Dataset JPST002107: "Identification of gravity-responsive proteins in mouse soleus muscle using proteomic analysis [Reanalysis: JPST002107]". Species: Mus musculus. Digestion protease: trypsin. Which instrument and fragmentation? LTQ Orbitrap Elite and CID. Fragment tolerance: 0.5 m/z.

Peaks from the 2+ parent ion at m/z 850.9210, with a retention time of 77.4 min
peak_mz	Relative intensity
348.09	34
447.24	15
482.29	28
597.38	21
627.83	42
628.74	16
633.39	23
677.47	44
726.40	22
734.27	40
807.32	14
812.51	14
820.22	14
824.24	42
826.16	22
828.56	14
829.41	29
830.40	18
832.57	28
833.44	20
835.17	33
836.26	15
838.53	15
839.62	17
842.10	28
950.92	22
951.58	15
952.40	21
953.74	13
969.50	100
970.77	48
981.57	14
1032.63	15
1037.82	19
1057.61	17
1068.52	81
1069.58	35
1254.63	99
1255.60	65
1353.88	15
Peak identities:
- 348.09: b3
- 447.24: b4
- 482.29: y3
- 597.38: y4
- 627.83: y9^2
- 633.39: b5
- 677.47: y10^2
- 726.40: y5
- 734.27: y11^2
- 828.56: b7-H2O
- 829.41: b7-NH3
- 830.40: b7-NH3 isotope
- 842.10: prec-H2O^2
- 952.40: y7-NH3
- 969.50: y7
- 1068.52: y8
- 1069.58: y8 isotope
- 1254.63: y9
- 1255.60: y9 isotope
- 1353.88: y10
Candidates:
1. SFLVWVNEEDH[+57.0215]LR 70%
2. something unlisted 30%
Measured neutral mass: 1699.827 Da